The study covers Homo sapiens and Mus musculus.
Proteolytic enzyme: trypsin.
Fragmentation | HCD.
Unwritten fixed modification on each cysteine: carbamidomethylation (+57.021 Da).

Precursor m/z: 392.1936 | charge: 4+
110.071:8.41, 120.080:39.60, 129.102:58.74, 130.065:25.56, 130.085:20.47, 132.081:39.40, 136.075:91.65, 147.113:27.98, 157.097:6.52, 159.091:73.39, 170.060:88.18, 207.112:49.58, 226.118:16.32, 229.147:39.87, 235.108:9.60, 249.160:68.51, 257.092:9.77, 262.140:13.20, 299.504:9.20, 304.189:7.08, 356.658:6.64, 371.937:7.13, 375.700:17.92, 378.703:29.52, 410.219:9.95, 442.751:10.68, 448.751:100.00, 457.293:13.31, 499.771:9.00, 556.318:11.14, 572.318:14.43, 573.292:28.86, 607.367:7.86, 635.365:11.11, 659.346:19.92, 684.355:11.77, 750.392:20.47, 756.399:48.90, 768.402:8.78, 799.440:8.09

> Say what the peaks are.
159.09 is immonium W, 129.10 is y1-H2O, 756.40 is y7, 229.15 is y4++, 120.08 is immonium F, 378.70 is y7++, 573.29 is y10++, 147.11 is y1, 130.09 is y1-NH3, 659.35 is y6, 572.32 is y5, 457.29 is y4, 442.75 is y8++, 499.77 is y9++

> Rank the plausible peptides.
WSFM(+15.99)NKPSDGRPK [0.99]

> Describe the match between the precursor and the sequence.
Computed m/z 392.1937, giving -0.2 ppm error.